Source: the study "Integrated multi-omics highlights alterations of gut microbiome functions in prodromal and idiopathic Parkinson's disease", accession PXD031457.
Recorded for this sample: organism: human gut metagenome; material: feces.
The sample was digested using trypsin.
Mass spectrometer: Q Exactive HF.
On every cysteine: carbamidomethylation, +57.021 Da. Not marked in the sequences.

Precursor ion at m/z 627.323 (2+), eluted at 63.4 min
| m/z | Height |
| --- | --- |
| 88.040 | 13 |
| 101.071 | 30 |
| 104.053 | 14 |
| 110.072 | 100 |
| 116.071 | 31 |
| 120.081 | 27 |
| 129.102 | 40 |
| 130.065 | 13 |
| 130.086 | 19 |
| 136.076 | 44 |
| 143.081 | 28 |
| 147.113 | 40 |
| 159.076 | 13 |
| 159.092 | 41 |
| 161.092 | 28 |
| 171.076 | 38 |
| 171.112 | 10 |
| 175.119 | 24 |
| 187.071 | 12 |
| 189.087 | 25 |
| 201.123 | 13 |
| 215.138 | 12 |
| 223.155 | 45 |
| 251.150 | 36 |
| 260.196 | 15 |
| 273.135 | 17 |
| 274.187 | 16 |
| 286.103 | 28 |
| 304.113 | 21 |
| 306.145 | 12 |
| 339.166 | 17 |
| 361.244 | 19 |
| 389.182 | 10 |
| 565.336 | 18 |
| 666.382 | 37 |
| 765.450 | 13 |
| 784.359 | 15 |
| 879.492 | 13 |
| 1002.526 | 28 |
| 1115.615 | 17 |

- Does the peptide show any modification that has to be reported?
  No.

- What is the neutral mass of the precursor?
  Computed: 1252.631 Da. Method: (m/z − 1.00728) × 2.

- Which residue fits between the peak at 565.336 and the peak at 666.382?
  With a residue mass of 101.048, threonine (T) matches the gap of 101.046.

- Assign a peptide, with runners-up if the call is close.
  STDANVTGFTLK
Probability correct: 0.99
Close rivals: none in contention

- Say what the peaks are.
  {"88.040": "immonium D", "120.081": "immonium F", "129.102": "y1-H2O", "130.086": "y1-NH3", "147.113": "y1", "161.092": "a2", "171.076": "b2-H2O", "189.087": "b2", "260.196": "y2", "286.103": "b3-H2O", "304.113": "b3", "306.145": "TGF internal", "361.244": "y3", "565.336": "y5", "666.382": "y6", "765.450": "y7", "879.492": "y8"}

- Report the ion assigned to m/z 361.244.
  At m/z 361.244 the ion is y3, which denotes the last 3 residues (TLK), charge 1+.

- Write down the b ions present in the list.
  b2 and b3.

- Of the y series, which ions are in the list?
  y1, y2, y3, y5, y6, y7 and y8.

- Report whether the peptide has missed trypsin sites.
  None present.